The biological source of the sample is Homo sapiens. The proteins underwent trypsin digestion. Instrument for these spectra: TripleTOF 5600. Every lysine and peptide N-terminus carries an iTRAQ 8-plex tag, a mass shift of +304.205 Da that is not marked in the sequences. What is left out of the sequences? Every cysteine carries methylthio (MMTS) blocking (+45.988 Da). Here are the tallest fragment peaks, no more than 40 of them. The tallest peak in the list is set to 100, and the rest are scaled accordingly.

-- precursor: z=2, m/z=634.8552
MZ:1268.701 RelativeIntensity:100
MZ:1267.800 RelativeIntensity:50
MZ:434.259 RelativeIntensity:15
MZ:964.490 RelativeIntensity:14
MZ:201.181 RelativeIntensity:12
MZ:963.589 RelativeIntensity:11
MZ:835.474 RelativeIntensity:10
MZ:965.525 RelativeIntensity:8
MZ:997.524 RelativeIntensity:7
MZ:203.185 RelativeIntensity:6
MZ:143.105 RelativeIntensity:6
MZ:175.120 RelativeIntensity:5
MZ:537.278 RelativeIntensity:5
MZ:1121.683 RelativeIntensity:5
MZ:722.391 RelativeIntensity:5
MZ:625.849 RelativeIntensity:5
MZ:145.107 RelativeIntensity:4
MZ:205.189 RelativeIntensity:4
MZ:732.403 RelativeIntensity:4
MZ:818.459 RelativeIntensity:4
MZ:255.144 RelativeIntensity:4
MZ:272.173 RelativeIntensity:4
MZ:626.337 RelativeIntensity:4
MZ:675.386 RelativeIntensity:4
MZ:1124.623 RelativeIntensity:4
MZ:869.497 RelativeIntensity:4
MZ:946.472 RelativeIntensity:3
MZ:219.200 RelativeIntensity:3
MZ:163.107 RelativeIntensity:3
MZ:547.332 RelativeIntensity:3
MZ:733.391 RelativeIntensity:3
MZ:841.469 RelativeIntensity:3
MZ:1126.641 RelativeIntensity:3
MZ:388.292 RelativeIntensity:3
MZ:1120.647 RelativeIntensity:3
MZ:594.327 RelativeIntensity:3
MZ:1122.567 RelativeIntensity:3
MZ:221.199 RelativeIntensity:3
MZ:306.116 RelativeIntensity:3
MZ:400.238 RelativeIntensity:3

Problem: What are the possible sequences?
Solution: EIQGHQPR (98%)

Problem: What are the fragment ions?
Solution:
  175.120 y1
  255.144 y2-NH3
  272.173 y2
  400.238 y3
  434.259 b1
  547.332 b2
  625.849 prec-H2O++
  626.337 prec-NH3++
  675.386 b3
  997.524 b6
  1268.701 prec

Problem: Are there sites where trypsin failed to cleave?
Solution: Count: 0.

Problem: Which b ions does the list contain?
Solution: b1, b2, b3 and b6.